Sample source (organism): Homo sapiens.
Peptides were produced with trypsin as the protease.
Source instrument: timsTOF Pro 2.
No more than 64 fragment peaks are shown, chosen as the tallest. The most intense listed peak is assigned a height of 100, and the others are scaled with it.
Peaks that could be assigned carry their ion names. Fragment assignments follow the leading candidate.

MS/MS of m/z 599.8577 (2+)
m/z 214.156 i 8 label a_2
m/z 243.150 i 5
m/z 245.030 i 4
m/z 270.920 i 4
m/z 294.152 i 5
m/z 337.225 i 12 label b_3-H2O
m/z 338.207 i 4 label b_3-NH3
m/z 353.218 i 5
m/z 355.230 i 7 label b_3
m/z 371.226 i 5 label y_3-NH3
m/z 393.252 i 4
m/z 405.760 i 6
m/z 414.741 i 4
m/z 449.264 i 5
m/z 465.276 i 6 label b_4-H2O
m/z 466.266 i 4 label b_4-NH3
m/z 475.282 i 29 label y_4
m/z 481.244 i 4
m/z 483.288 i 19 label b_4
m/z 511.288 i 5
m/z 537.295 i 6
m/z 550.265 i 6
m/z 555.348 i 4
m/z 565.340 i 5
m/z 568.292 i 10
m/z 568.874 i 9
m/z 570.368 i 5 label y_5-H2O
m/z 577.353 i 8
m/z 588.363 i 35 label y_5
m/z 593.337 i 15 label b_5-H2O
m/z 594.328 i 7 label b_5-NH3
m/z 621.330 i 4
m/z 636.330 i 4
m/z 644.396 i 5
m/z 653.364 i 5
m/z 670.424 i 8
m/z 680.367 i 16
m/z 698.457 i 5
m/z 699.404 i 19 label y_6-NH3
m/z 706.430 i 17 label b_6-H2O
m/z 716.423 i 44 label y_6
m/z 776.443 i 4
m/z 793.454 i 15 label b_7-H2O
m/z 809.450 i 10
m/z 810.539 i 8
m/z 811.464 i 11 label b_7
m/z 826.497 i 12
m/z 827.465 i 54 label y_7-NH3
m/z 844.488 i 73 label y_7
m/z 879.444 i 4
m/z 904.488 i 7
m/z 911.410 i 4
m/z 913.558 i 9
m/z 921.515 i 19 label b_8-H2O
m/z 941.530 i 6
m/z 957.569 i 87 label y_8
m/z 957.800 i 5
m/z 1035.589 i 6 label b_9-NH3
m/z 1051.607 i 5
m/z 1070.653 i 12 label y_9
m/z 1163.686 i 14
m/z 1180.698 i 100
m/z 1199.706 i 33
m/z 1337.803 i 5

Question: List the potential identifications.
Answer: QLLQQLSQIK
Confidence: 99%
Next best: none in contention

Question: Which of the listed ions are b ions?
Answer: b3, b4 and b7.

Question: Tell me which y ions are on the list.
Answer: y4, y5, y6, y7, y8 and y9.